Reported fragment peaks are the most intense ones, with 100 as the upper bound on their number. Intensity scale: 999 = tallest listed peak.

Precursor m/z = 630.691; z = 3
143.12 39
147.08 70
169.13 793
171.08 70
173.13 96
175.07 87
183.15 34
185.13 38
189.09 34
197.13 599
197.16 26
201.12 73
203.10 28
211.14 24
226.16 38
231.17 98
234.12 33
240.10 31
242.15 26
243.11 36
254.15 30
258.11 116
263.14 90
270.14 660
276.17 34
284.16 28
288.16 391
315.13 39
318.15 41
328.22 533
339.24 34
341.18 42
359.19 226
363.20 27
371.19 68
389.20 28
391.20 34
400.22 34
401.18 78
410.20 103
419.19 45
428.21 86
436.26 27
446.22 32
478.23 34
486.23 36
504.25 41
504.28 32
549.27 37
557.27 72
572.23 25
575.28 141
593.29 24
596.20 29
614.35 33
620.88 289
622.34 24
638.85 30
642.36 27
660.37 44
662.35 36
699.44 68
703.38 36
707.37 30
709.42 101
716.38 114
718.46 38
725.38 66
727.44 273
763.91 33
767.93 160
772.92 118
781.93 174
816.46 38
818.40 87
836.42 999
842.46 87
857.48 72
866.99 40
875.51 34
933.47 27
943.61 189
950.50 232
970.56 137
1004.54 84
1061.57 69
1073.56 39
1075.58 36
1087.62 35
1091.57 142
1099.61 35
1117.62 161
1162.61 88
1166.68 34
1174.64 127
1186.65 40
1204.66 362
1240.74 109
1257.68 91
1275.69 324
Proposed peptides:
1. SSIASFKDPKISTSLPVL, probability 99%
Chemical formula: C86H144N20O27
Cleavages seen: 11 of 17
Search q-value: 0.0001
From protein: Plastin-2 (Lcp1, Q61233)
Location: 536-553
Residues the ladder does not order: K7-D8, I11-S14, V17-L18
Peaks accounted for: a2 = 147.08, b2 = 175.07, y2 = 231.17, b3-H2O = 270.14, b3 = 288.16, y3 = 328.22, int. PKI = 339.24, b4-H2O = 341.18, b4 = 359.19, int. SFK = 363.20, int. ISTS = 389.20, int. FKD = 391.20, b5-H2O = 428.21, b5 = 446.22, int. SFKD = 478.23, b6-H2O = 575.28, b6 = 593.29, int. PKISTS = 614.35, b12-H2O^2 = 622.34, b7-H2O = 703.38, b14-H2O^2 = 716.38, b14^2 = 725.38, b15-H2O^2 = 772.92, b15^2 = 781.93, b8-H2O = 818.40, b8 = 836.42, b9 = 933.47, b10 = 1061.57

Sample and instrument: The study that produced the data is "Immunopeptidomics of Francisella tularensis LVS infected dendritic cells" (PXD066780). These peptides were analyzed without prior protease digestion. Spectra were acquired on Q Exactive.